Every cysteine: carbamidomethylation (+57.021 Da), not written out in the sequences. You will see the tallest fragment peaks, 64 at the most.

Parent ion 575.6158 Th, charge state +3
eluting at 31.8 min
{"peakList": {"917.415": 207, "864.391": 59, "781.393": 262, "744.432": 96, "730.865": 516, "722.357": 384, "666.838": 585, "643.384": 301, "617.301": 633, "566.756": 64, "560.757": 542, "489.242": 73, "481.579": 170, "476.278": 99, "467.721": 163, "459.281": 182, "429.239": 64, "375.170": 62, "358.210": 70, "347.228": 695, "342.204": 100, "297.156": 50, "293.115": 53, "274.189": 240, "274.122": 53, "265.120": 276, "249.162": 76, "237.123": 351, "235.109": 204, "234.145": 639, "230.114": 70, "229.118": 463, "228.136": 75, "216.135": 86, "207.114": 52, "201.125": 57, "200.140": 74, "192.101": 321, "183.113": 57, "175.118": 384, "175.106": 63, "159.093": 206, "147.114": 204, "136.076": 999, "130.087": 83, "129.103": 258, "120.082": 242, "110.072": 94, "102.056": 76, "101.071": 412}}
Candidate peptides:
  YTQVLWSGSEDQRR (0.99)
Modifications: none
Chemical formula: C74H113N23O25
Bonds covered: 8 of 13
From protein: Integrin alpha-3 (ITGA3, P26006)
Residues: 144-157
Protein's organism: Homo sapiens
Stretches of unproven order: S7-D11, Q12-R13
Peak annotations:
175.118	y1 +R
459.281	y3 +QR
467.721	y8 2+
560.757	y9 2+ +W
617.301	y10 2+ +L
666.838	y11 2+ +V
730.865	y12 2+ +Q
781.393	y13 2+ +T
265.120	b2 +YT
917.415	y8-NH3
722.357	y12-NH3 2+
375.170	b3-H2O
237.123	a2
200.140	internal-QV-CO
228.136	internal-QV
230.114	internal-TQ
101.071	imm(Q)
102.056	imm(E)
136.076	imm(Y)
159.093	imm(W)

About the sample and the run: Sample organism: Homo sapiens. Digestion protease: trypsin. The spectra were recorded on Q Exactive.